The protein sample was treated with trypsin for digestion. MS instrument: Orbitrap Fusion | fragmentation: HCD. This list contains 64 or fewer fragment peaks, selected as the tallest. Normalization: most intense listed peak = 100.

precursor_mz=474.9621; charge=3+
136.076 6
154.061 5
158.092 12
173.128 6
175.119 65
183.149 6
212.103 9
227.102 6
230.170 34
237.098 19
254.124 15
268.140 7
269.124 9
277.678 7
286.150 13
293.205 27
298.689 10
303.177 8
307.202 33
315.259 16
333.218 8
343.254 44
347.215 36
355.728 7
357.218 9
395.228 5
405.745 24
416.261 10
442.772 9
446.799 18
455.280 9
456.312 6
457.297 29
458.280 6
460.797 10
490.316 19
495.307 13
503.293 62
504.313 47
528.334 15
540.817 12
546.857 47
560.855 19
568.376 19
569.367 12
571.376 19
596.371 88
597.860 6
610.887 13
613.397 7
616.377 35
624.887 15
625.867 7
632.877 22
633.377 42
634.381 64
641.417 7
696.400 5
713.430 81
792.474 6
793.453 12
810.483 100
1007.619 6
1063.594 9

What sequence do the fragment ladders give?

Neutral precursor mass: 1421.864 Da, from m/z 474.9621 at charge 3+.

In the y series, reading runs from the C-terminus and begins at water plus a proton (19.018):
y1 175.119: +156.101 = R
y2 303.177: +128.058 = Q
y3 416.261: +113.084 = L/I
y4 503.293: +87.032 = S
y5 616.377: +113.084 = L/I
y6 713.430: +97.053 = P
y7 810.483: +97.053 = P
Step from the final y ion to the whole peptide (MH+): 612.39 = a gap that this step does not resolve

Start at 1.007 (a proton) and follow the b series from the N-terminus:
b1 343.254: +342.247 = L/I with the terminal +229.16
b2 457.297: +114.043 = N
b3 613.397: +156.100 = R
b(n) 1007.619: +394.222 = a gap that this step does not resolve
(MH+ - H2O) less the final b ion: 397.24 = a gap that this step does not resolve

With a calculated mass of 1421.867 Da, [+229.1629]-INRPPLSLQR is the matched peptide. The mass differences alone cannot distinguish L from I.

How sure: 0.99
Peak assignments: 158.092 (y(1)-NH3), 175.119 (y(1)), 230.170 (intact tag), 286.150 (y(2)-NH3), 298.689 (b(3)-NH3^2), 303.177 (y(2)), 307.202 (b(3)^2), 315.259 (a(1)), 343.254 (b(1)), 347.215 (b(4)-NH3^2), 355.728 (b(4)^2), 357.218 (y(6)^2), 395.228 (internal PPLS), 405.745 (y(7)^2), 416.261 (y(3)), 457.297 (b(2)), 460.797 (b(6)^2), 495.307 (b(7)-H2O^2), 503.293 (y(4)), 504.313 (b(7)^2), 540.817 (y(9)^2), 560.855 (b(8)^2), 596.371 (b(3)-NH3), 613.397 (b(3)), 616.377 (y(5)), 624.887 (b(9)^2), 696.400 (y(6)-NH3), 713.430 (y(6)), 792.474 (y(7)-H2O), 793.453 (y(7)-NH3), 810.483 (y(7)), 1007.619 (b(7)), 1063.594 (y(9)-NH3)